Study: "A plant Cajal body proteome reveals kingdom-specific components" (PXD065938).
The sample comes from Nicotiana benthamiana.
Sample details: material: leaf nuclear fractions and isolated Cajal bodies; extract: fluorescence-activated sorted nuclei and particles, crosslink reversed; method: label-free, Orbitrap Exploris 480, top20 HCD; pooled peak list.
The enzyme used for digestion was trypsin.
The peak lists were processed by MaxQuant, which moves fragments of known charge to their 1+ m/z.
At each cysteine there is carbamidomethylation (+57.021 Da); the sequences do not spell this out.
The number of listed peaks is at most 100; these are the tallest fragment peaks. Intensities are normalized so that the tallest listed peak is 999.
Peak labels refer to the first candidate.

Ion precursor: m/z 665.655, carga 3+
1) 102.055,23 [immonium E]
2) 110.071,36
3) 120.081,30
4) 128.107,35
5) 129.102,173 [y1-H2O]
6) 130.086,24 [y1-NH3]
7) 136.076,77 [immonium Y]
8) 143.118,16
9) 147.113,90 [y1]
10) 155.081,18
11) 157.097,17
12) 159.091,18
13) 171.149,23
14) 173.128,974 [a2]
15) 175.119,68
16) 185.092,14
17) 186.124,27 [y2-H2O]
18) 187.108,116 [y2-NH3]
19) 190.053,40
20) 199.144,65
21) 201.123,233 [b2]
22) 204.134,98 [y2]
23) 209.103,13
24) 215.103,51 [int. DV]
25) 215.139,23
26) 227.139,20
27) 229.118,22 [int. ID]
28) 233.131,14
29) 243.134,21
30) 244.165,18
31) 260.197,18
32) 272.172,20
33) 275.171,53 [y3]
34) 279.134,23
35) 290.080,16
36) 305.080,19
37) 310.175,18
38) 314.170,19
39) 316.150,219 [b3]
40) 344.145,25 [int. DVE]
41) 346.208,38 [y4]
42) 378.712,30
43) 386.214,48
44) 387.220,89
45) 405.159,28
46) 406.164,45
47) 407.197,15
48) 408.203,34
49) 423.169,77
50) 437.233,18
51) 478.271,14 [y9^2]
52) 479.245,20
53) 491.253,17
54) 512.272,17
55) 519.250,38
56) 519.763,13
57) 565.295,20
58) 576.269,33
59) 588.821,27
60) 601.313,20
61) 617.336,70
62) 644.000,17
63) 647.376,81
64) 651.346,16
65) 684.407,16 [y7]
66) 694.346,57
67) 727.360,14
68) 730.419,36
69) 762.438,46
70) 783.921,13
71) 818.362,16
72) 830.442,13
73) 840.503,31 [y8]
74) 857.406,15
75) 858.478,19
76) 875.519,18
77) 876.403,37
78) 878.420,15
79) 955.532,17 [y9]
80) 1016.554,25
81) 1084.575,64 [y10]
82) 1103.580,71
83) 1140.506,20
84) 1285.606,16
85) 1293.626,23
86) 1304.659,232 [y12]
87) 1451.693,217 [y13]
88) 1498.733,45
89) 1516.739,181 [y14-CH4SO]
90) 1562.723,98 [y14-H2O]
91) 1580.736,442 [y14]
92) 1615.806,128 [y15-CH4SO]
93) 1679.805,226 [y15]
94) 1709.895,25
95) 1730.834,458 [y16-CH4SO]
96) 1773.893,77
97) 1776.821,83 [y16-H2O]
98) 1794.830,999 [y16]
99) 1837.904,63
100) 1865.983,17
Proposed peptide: SIDVEM(ox)GYEDRPLQAAGK
Confidence: 0.99
Mods: oxidation on M6 | Monoisotopic mass: 1993.9415 Da | Matched intensity: 72% | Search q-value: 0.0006